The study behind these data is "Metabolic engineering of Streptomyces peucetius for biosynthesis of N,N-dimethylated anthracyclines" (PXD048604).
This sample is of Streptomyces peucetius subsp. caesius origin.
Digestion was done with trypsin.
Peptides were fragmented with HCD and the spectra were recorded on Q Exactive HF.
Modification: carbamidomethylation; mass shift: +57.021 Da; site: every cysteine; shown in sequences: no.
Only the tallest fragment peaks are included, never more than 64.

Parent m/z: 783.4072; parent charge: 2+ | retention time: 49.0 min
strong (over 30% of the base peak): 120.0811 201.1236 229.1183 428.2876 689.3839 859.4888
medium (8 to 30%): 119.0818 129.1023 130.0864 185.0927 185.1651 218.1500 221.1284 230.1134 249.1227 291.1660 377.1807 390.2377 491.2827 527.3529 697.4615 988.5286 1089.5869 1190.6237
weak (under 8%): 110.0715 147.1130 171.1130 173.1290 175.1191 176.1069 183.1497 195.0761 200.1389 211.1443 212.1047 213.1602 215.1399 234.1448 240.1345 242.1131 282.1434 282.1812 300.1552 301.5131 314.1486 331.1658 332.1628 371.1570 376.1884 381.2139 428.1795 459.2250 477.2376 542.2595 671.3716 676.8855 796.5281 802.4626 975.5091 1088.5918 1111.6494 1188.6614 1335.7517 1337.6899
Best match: DIFTTEGIPTTVGSK 0.99
Modifications: none
Molecular formula: C69H112N16O25
Calculated monoisotopic mass: 1564.7985 Da
Explained intensity: 63%
Bond coverage: 12 of 14
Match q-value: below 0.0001
Observed mass: 1564.800 Da
Matched peaks: 120.0811: F immonium; 129.1023: y1-H2O; 130.0864: y1-NH3; 147.1130: y1; 171.1130: internal-GI; 183.1497: internal-IP-CO; 201.1236: a2; 211.1443: internal-IP; 221.1284: internal-FT-CO; 229.1183: b2; 234.1448: y2; 249.1227: internal-FT; 282.1434: internal-EGI-H2O; 291.1660: y3; 300.1552: internal-EGI; 376.1884: b3; 390.2377: y4; 459.2250: b4-H2O; 477.2376: b4; 491.2827: y5; 671.3716: y7-H2O; 689.3839: y7; 802.4626: y8; 859.4888: y9; 988.5286: y10; 1089.5869: y11; 1190.6237: y12; 1337.6899: y13
Probably co-isolated: LVGPSGEQVGIVPLAK, 2+, precursor 782.46. Ions: 213.1602: b2; 218.1500: y2; 428.2876: y4; 527.3529: y5; 697.4615: y7; 796.5281: y8